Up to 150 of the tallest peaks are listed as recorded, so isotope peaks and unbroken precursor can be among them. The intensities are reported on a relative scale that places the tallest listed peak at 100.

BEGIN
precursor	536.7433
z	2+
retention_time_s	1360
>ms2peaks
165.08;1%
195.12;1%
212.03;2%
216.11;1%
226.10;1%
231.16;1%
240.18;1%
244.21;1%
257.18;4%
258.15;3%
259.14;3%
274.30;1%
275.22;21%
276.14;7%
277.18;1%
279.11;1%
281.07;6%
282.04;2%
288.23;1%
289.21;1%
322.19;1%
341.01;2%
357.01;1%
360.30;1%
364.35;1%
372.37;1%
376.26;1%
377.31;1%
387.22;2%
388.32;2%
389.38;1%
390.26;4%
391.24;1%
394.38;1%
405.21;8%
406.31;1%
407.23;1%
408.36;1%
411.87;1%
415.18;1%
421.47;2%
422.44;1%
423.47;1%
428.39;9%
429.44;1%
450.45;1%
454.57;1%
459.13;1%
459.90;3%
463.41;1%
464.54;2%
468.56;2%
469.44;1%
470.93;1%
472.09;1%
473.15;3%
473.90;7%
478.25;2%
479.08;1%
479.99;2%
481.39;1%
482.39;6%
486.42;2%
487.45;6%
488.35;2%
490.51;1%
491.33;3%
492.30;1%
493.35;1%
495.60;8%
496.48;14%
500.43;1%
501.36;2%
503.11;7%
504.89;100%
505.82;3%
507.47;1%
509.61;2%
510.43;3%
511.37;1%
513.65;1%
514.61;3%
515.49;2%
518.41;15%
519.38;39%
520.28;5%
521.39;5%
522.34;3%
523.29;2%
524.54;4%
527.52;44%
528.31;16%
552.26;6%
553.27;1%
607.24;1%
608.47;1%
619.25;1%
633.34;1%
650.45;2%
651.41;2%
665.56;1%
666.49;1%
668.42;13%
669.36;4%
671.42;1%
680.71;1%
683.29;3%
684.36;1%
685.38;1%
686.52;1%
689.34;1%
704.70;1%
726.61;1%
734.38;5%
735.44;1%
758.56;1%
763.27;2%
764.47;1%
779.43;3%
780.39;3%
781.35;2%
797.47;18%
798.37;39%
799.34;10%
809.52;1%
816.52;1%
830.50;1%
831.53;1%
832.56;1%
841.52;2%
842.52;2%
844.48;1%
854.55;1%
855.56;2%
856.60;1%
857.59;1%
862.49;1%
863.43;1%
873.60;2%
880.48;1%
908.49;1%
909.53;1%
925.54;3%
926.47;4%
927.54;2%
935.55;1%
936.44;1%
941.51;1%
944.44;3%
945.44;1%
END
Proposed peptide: M(ox)QEFMDKK (firm, 99%)
Modified residues: oxidation on M1 | Monoisotopic mass: 1071.4729 Da | Mass error: -0.8 ppm | Intensity explained: 32% | Backbone bonds with an ion: 7 of 7 | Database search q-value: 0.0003 | Source protein: Proline--tRNA ligase 2 (proS2, Q18CD7) | Residues: 55-62 | Residues the ladder does not order: none
Labelled peaks: 527.52 = parent-H2O++, 798.37 = b6+, 275.22 = y2+, 797.47 = y6+, 668.42 = y5+, 799.34 = b6+ 13C, 405.21 = b3+, 552.26 = b4+, 926.47 = b7+, 669.36 = y5+ 13C, 259.14 = b2-NH3+, 683.29 = b5+, 779.43 = y6-H2O+, 925.54 = y7+, 650.45 = y5-H2O+, 388.32 = b3-NH3+, 927.54 = b7+ 13C, 406.31 = b3+ 13C, 684.36 = b5+ 13C, 553.27 = b4+ 13C

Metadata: The sample under study is from Clostridioides difficile 630. Sample details: strain: 630Δerm; material: cells; extract: cytosolic protein fraction; medium: brain heart infusion (BHI) complex medium; time: late exponential phase; internal standard: 15N-labelled cells grown on 15N-CDCM. Protease: trypsin. The peptide ions were fragmented by CID; the mass spectrometer was LTQ Orbitrap Velos. Fragment m/z values are accurate only to about 0.5.